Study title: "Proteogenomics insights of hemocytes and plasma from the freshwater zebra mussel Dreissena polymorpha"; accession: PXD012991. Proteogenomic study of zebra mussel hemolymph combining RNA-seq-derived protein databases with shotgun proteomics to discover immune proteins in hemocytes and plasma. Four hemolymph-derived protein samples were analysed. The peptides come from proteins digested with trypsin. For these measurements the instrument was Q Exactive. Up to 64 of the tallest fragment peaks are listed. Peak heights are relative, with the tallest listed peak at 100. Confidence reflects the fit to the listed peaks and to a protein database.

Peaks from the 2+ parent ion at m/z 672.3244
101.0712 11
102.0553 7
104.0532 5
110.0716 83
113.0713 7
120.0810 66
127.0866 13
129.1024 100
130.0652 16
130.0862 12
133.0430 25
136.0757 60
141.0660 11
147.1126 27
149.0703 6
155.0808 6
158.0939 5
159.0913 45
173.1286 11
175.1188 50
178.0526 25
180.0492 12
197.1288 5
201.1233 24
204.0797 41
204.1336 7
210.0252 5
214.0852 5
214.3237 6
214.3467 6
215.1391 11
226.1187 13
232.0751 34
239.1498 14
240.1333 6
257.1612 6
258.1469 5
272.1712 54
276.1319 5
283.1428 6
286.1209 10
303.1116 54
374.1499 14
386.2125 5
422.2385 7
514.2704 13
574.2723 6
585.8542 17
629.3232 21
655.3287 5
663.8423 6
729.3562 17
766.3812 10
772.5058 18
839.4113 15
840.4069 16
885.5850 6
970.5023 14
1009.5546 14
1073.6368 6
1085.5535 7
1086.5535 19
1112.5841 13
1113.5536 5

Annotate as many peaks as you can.
147.1126 = y1+, 422.2385 = y3+, 729.3562 = y6+, 970.5023 = y8+, 1112.5841 = y10+, 232.0751 = b2+, 303.1116 = b3+, 374.1499 = b4+, 129.1024 = y1-H2O+, 130.0862 = y1-NH3+, 257.1612 = y2-H2O+, 258.1469 = y2-NH3+, 839.4113 = y7-H2O+, 133.0430 = a1+, 204.0797 = a2+, 101.0712 = imm(Q), 120.0810 = imm(F), 136.0757 = imm(Y)

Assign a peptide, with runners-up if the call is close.
C(cam)AAALQSGYFQK
Match confidence: very high
Competing matches: none

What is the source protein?
Acetyl-CoA acetyltransferase (DPMN_042379, A0A9D4HYQ9), residues 187 to 198.

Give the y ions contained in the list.
y1, y3, y6, y8 and y10.